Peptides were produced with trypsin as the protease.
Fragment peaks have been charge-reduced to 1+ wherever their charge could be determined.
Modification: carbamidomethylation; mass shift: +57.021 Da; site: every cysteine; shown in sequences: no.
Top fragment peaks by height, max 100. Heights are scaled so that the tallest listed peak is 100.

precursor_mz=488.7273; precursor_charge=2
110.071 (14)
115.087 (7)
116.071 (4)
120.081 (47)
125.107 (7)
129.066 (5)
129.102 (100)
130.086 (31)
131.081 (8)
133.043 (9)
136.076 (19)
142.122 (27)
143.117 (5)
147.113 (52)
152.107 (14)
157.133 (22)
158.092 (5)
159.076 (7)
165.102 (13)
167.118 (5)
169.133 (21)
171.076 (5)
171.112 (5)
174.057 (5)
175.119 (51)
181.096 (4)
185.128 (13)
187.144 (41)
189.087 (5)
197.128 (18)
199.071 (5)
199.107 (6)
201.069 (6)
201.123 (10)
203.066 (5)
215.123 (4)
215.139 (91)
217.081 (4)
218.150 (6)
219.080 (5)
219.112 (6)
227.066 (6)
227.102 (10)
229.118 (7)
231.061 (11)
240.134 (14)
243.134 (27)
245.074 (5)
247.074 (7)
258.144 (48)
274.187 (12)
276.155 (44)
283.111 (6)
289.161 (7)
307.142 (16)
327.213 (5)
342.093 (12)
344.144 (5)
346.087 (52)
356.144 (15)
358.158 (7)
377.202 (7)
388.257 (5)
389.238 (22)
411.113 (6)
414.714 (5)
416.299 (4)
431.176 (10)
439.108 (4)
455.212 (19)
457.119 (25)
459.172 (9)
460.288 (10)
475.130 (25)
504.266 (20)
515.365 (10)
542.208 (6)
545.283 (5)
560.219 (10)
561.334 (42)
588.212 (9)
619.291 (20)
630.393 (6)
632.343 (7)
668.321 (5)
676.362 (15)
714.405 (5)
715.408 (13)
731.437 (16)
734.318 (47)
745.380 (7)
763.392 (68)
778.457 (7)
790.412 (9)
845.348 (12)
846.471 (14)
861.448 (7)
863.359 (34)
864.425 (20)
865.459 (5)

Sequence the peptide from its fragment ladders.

Precursor neutral mass is 975.440 Da (m/z 488.7273, charge state 2+).

y series (read from the C-terminus; start 19.018, water plus a proton):
y1 147.113: +128.095 = K
y2 276.155: +129.042 = E
y3 389.238: +113.083 = L/I
y4 504.266: +115.028 = D
y5 619.291: +115.025 = D
y6 734.318: +115.027 = D
y7 863.359: +129.041 = E
The whole peptide (MH+) lies 113.09 above the last y ion, matching L/I

b series read N-terminus first; origin at a proton (1.007):
b2 243.134: +242.127 = a gap, perhaps E + L/I, or K + N
b3 358.158: +115.024 = D
b5 588.212: +230.054 = perhaps D + D
What remains between the final b ion and the whole peptide (MH+, less water)? 370.22 = an unassigned stretch

Matched to IEDDDIEK, 975.440 Da calc. The mass differences alone cannot distinguish L from I.

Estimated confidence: near certain
Labelled peaks:
129.102: y1-H2O
130.086: y1-NH3
147.113: y1
215.139: a2
243.134: b2
258.144: y2-H2O
276.155: y2
344.144: DDI internal
346.087: DDD internal
358.158: b3
389.238: y3
459.172: DDDI internal
475.130: EDDD internal
504.266: y4
560.219: a5
588.212: b5
619.291: y5
734.318: y6
845.348: y7-H2O
863.359: y7